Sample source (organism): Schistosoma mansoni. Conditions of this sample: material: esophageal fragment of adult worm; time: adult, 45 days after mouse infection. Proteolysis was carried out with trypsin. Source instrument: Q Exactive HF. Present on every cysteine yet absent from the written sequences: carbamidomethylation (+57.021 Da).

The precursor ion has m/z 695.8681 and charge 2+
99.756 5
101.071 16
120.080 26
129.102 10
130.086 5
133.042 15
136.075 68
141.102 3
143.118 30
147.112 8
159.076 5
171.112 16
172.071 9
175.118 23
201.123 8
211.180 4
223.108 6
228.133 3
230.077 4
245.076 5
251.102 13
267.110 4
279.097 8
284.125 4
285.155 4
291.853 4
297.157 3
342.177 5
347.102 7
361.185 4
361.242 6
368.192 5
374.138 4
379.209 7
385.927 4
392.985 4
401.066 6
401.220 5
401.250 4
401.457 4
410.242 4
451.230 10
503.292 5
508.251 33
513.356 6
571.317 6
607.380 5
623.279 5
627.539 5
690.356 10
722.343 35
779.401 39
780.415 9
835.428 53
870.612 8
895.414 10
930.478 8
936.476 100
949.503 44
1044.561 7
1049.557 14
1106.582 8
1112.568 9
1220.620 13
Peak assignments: 120.080: immonium F, 143.118: a2, 171.112: b2, 172.071: internal NG, 175.118: y1, 228.133: internal IN, 245.076: internal DE, 285.155: b3, 342.177: b4, 379.209: y3, 508.251: y4, 623.279: y5, 722.343: y6, 835.428: y7, 936.476: y8, 1049.557: y9, 1106.582: y10, 1220.620: y11
Likeliest peptide: GINGLTIVDEGFR
Estimated confidence: secure, 99%
Modified residues: none
Elemental formula: C61H99N17O20
Share of listed intensity explained: 47%
Bond coverage: 10 of 12
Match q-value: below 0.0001
Protein: SHSP domain-containing protein (A0A5K4F2Q3)
Location: 254-266
Protein's organism: Schistosoma mansoni
Observed mass: 1389.722 Da
Probable second peptide in the scan: YDYGIFEQSIR (2+, m/z 695.83): 279.097: b2, 503.292: y4, 779.401: y6, 949.503: y8, 1112.568: y9